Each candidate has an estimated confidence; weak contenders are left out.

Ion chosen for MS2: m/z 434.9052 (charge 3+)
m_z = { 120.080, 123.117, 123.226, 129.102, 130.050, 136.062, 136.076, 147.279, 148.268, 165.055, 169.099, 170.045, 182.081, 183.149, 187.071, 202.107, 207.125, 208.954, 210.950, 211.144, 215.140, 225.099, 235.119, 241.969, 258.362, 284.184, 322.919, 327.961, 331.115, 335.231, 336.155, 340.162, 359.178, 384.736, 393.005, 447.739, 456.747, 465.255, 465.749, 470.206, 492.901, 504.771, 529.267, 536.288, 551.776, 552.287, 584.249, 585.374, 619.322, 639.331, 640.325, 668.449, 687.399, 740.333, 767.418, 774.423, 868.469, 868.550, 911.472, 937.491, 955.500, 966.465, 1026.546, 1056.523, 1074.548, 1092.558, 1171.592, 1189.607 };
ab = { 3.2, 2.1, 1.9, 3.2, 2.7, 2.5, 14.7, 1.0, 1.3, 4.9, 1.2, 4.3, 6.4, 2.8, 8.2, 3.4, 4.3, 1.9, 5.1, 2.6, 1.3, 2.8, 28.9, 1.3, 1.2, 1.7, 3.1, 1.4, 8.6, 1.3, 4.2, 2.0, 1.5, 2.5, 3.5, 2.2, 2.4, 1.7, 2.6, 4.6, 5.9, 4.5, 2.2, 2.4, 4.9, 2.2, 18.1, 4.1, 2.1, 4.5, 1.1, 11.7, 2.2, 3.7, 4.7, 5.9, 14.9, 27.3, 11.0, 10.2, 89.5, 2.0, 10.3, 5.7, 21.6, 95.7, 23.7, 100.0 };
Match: IPHSTKRFPGY (prob. 99%)
PTMs: none; Calculated mass: 1301.6881 Da; Precursor error: +4.4 ppm; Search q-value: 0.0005; From protein: Large ribosomal subunit protein uL18 (RPL5, P46777); Protein positions: 173-183; Neutral mass: 1301.694 Da
Peak identities: 1189.607 is y10+, 1092.558 is y9+, 955.500 is y8+, 235.119 is int(PH), 1171.592 is y10-H2O+, 1074.548 is y9-H2O+, 868.469 is y7+, 136.076 is Y immonium, 937.491 is y8-H2O+, 182.081 is y1+, 767.418 is y6+, 639.331 is y5+, 207.125 is int(PH-CO), 336.155 is y3+, 120.080 is F immonium, 225.099 is int(HS), 183.149 is a2+, 211.144 is b2+, 536.288 is b5+

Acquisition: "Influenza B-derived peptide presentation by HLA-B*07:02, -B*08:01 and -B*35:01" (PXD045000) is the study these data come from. The specimen is from Homo sapiens. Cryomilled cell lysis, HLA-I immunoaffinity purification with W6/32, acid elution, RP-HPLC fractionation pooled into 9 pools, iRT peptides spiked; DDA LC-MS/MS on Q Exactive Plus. The sample: strain: C1R.B*35:01; material: B-lymphoblastoid cells; genotype: transfected with HLA-B*35:01; treatment: uninfected; extract: HLA class I peptides immunopurified with W6/32 antibody; fraction: pool 4. Proteolytic digestion was not part of the sample preparation.